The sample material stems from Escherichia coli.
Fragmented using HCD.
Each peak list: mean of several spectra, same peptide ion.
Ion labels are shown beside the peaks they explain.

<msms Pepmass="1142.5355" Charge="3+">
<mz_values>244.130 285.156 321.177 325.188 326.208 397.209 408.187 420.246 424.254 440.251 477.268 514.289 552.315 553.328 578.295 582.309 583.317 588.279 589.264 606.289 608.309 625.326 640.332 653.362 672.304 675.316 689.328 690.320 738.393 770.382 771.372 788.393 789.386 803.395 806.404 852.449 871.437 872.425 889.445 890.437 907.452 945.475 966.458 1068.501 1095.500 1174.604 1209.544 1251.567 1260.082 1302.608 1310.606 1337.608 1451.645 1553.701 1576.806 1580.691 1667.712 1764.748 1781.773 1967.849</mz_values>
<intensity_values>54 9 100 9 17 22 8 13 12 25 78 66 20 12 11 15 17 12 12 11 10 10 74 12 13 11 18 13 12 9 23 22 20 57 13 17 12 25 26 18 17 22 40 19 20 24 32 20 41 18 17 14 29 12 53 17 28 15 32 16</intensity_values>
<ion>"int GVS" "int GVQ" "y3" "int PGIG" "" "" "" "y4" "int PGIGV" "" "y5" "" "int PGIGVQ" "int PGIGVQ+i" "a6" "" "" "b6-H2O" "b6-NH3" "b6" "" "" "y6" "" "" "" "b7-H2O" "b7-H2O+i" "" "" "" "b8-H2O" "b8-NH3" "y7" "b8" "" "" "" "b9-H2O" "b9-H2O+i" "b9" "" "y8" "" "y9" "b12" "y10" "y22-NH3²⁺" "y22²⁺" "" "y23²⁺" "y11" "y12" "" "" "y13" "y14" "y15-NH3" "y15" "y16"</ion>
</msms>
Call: YTNGGLTVTPGIGVQWNSENQNEYYYGVSSK
Assignment confidence: 99%
Modified residues: none | Monoisotopic mass: 3424.5848 Da | Matched intensity: 69% | Order taken from the database: Y1-L6, T7-V8, P10-I12, G13-Q15, S29-K31